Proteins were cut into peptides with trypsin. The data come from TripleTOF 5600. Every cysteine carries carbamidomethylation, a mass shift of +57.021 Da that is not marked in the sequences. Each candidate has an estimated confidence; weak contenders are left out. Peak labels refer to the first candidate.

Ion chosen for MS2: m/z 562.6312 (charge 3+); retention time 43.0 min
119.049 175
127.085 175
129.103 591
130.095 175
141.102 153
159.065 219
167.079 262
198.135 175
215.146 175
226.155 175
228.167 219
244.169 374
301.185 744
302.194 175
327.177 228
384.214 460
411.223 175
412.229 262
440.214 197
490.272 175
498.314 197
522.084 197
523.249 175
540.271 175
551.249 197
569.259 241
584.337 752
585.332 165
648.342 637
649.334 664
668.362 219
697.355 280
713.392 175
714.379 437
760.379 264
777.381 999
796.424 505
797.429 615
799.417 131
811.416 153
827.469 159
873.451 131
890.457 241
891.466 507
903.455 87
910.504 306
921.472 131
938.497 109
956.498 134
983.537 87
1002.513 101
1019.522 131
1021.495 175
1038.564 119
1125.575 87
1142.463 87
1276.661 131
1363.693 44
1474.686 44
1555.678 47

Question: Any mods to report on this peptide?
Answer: Yes, oxidation on M13.

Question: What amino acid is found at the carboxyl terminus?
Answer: Lysine (K)

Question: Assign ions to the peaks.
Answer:
y2 +PK 244.169
y3 +G 301.185
y6 +SLM[Oxidation] 648.342
y7 +E 777.381
y8 +L 890.457
y9 +E 1019.522
b2 +VK 228.167
b8 796.424
b10 +LE 1038.564
b11 +S 1125.575
y1-H2O 129.103
y2-H2O 226.155
y8-NH3 873.451
int PAEL 411.223
int PSSPA 440.214
int PAELE 540.271
int PSSPAE 569.259

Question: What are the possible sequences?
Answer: VKPSSPAELESLM[Oxidation]GPK
Est. probability: 0.99
Not ruled out: none found

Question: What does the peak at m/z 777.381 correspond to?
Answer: That's y7 at m/z 777.381, in other words the last 7 residues (ESLMGPK), charge 1+.